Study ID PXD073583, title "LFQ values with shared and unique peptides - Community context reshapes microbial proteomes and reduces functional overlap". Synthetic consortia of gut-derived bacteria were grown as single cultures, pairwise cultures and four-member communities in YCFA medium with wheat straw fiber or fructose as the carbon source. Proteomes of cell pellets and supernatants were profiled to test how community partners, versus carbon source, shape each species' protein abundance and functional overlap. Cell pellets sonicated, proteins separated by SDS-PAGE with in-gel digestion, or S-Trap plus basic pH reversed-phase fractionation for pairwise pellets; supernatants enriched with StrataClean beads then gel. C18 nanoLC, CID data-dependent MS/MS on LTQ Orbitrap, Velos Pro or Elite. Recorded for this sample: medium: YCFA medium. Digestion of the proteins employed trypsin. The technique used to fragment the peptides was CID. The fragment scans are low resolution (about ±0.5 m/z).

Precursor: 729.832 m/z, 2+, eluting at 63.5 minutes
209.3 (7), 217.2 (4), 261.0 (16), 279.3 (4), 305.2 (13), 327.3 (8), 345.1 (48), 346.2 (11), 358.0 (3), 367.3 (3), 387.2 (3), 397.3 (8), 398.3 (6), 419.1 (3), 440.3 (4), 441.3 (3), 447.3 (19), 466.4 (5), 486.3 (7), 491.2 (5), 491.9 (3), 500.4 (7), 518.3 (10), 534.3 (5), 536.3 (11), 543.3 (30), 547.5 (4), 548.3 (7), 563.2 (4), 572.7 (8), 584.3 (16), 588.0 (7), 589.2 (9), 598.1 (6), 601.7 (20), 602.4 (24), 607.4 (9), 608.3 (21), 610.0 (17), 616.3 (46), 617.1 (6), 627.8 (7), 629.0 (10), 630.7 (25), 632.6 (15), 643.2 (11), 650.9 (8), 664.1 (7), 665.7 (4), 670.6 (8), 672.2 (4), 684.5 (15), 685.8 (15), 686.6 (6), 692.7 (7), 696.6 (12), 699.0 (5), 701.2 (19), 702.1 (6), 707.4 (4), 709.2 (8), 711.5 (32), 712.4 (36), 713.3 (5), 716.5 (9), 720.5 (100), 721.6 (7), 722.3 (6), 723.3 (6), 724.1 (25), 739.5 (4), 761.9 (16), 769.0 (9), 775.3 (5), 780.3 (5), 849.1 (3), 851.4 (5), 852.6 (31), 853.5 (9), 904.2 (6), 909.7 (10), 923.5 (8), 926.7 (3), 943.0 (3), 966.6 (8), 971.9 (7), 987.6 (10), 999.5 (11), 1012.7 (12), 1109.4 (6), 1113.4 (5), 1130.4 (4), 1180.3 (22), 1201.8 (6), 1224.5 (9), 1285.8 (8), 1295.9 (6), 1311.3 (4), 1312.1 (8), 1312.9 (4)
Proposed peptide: YDADAALEYWNK, probability 99%
Calculated mass: 1457.6463 Da
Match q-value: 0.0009
Protein match: Oligopeptide transport system substrate-binding protein (SAMN02745229_03056, A0A1M6B0Y4)
Residues: 384-395
Protein's organism: Butyrivibrio fibrisolvens
Peak assignments: 261.0 = b2-18 or y2 | 279.3 = b2 | 447.3 = y3 | 518.3 = b5-18 | 536.3 = b5 | 589.2 = b6-18 | 607.4 = b6 | 720.5 = b7 | 721.6 = b7 M+1 | 722.3 = y5-17 | 739.5 = y5 | 852.6 = y6 | 853.5 = y6 M+1 | 923.5 = y7 | 1012.7 = b9